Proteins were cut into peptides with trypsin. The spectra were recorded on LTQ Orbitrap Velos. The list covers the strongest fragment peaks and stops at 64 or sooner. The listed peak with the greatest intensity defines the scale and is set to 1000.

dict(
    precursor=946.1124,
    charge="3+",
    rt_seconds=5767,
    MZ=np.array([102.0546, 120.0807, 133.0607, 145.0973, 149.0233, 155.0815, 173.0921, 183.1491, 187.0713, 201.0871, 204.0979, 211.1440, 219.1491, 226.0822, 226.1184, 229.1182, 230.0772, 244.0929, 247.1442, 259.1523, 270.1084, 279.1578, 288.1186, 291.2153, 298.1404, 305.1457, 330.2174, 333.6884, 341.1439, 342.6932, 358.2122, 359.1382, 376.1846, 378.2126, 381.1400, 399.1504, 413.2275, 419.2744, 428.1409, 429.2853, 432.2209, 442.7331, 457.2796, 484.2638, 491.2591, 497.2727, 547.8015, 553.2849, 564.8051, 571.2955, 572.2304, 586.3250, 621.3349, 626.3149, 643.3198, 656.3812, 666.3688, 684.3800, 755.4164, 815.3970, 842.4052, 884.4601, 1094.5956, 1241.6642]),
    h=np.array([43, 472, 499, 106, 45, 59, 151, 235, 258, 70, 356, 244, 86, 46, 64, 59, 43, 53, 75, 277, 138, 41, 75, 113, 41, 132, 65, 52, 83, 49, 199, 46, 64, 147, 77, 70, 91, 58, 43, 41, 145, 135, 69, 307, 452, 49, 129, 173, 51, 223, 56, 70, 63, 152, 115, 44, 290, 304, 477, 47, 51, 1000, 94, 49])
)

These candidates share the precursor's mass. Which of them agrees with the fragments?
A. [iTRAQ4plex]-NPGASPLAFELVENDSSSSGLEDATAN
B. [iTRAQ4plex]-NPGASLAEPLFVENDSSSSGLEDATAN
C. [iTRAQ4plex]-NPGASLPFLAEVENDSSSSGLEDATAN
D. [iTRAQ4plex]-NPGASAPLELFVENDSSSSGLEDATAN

[iTRAQ4plex]-NPGASLAEPLFVENDSSSSGLEDATAN, labeled B. Matching b and y ions: 9 for A, 13 for B, 10 for C and 10 for D.

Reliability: confident, 99%
Peak identities:
immonium E	102.0546
immonium F	120.0807
y1	133.0607
AT-CO internal	145.0973
PG internal	155.0815
AT internal	173.0921
PL-CO internal	183.1491
y2-NH3	187.0713
AE internal	201.0871
y2	204.0979
PL internal	211.1440
FV-CO internal	219.1491
EN-H2O internal	226.0822
PGA internal	226.1184
VE internal	229.1182
ND internal	230.0772
EN internal	244.0929
FV internal	247.1442
b1	259.1523
y3-NH3	288.1186
AEP internal	298.1404
y3	305.1457
PLF internal	358.2122
y4	376.1846
b3	413.2275
PLFV internal	457.2796
b4	484.2638
PGASLA internal	497.2727
b5-H2O	553.2849
b5	571.2955
PLFVE internal	586.3250
a6	656.3812
b6-H2O	666.3688
b6	684.3800
b7	755.4164
b8	884.4601
b10	1094.5956
b11	1241.6642